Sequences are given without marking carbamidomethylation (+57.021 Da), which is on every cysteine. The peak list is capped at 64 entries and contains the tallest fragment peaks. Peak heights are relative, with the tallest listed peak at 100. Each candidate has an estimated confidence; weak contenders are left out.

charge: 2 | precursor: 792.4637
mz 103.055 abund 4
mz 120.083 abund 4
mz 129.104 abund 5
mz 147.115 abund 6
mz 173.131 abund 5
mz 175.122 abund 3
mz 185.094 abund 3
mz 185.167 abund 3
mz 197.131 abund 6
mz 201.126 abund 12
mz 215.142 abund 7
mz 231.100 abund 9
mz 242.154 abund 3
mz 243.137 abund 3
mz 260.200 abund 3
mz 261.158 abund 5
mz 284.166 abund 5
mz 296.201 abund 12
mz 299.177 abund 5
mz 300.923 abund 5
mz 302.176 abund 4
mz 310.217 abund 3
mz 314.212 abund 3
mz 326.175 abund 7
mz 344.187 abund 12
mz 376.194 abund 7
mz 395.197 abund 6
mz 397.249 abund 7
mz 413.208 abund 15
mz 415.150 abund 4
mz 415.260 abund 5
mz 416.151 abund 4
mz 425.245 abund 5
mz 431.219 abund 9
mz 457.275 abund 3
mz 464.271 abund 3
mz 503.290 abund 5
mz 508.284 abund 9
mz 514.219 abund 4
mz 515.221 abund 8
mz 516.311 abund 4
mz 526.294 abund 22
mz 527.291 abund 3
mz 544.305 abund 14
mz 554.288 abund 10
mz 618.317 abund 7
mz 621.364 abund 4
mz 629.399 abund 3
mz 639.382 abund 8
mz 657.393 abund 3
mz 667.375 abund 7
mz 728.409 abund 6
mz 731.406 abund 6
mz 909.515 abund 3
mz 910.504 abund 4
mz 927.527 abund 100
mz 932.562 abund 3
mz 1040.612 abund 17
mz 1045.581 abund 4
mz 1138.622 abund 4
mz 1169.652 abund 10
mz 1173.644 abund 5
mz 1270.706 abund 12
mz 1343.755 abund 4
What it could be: {"LSLTEIPVIDEINK": 0.90}
Precursor mass error: +19.6 ppm
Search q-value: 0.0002
Protein's organism: Carnobacterium maltaromaticum
Precursor neutral mass: 1582.913 Da
Peak annotations:
* 147.115 = y1
* 261.158 = y2
* 503.290 = y4
* 618.317 = y5
* 731.406 = y6
* 927.527 = y8
* 464.271 = y8(2+)
* 1040.612 = y9
* 1169.652 = y10
* 1270.706 = y11
* 201.126 = b2
* 314.212 = b3
* 415.260 = b4
* 544.305 = b5
* 657.393 = b6
* 129.104 = y1-H2O
* 909.515 = y8-H2O
* 910.504 = y8-NH3
* 296.201 = b3-H2O
* 397.249 = b4-H2O
* 526.294 = b5-H2O
* 639.382 = b6-H2O
* 173.131 = a2
* 516.311 = a5
* 629.399 = a6
* 197.131 = internal PV
* 215.142 = internal LT
* 231.100 = internal TE
* 243.137 = internal EI
* 284.166 = internal SLT-H2O
* 302.176 = internal SLT
* 310.217 = internal IPV
* 326.175 = internal LTE-H2O
* 344.187 = internal LTE
* 425.245 = internal PVID
* 431.219 = internal SLTE
* 554.288 = internal PVIDE
* 667.375 = internal PVIDEI
Likely interfering peptide: IQGIGAGFIPEVLDR [z=2] - y1 175.122, b2 242.154, b3 299.177, y9 1045.581, y11 1173.644, y13 1343.755

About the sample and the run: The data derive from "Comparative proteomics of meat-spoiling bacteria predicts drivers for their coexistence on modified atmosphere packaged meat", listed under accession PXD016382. Sample conditions: material: bacterial cells; medium: meat simulation medium; time: exponential growth phase. The peptides result from digestion with trypsin. Instrument: Q Exactive HF-X; fragmentation: HCD.